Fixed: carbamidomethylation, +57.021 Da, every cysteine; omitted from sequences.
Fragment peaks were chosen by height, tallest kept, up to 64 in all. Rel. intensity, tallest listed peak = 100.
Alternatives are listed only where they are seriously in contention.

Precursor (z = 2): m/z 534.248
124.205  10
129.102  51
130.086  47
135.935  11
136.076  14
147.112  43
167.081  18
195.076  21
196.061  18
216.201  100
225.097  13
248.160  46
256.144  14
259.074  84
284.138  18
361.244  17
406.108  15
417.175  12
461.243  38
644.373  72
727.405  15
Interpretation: EM[Oxidation]M[Oxidation]PWITK, secure
PTMs: oxidation on M2 and oxidation on M3
Elemental formula: C47H74N10O14S2
Theoretical neutral mass: 1066.4827 Da
Share of listed intensity explained: 60%
Measured neutral mass: 1066.481 Da
Residues whose order the peaks leave open: E1-M3, P4-W5
Peak labels: y1-H2O+ (129.102), y1-NH3+ (130.086), y1+ (147.112), y2+ (248.160), internal PW-CO (256.144), b2-H2O+ (259.074), internal PW (284.138), y3+ (361.244), b3-H2O+ (406.108), y5+ (644.373)

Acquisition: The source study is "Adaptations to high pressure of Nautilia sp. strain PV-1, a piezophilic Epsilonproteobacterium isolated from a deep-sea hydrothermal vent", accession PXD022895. Biological source: Nautilia sp. PV-1. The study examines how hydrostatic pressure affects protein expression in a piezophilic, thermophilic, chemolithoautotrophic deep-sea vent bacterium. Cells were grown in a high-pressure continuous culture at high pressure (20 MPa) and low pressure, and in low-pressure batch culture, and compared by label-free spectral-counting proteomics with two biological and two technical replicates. Sample details: strain: PV-1; material: cells; genome: NZ_CP026530. Digestion enzyme: trypsin. The data come from Q Exactive HF.